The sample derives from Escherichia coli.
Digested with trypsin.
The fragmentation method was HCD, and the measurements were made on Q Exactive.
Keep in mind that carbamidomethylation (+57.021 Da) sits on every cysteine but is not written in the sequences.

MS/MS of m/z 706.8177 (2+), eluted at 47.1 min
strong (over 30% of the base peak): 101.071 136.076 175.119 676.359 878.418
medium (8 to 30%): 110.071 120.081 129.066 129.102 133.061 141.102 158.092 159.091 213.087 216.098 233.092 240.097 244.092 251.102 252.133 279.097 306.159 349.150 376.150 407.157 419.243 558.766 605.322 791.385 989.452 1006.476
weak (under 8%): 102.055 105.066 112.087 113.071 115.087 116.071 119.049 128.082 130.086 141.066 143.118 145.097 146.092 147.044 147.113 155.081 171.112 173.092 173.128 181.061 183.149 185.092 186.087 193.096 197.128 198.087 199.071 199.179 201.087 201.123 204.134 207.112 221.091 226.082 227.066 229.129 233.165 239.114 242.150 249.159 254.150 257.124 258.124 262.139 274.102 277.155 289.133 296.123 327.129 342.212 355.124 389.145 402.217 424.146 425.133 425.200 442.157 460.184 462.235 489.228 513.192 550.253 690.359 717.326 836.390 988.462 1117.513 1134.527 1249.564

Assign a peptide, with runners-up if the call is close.
* YDQQSDAWIMR (prob. 99%)

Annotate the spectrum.
136.076 is imm(Y) | 175.119 is y1 | 101.071 is imm(Q) | 878.418 is y7 | 676.359 is y5 | 306.159 is y2 | 158.092 is y1-NH3 | 419.243 is y3 | 251.102 is a2 | 279.097 is b2 | 1006.476 is y8 | 605.322 is y4 | 791.385 is y6 | 159.091 is imm(W) | 244.092 is internal-DQ | 558.766 is y9-H2O^2+ | 216.098 is internal-QS | 407.157 is b3 | 989.452 is y8-NH3 | 289.133 is y2-NH3 | 1117.513 is y9-NH3 | 257.124 is internal-QQ | 1134.527 is y9 | 1249.564 is y10 | 258.124 is internal-AW | 112.087 is imm(R-NH3) | 402.217 is y3-NH3 | 460.184 is internal-SDAW | 988.462 is y8-H2O | 274.102 is internal-SDA | 229.129 is internal-QQ-CO | 198.087 is internal-QS-H2O | 389.145 is b3-H2O

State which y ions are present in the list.
y1, y2, y3, y4, y5, y6, y7, y8, y9 and y10.

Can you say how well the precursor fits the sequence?
The expected m/z is 706.8168, making the error +1.3 ppm.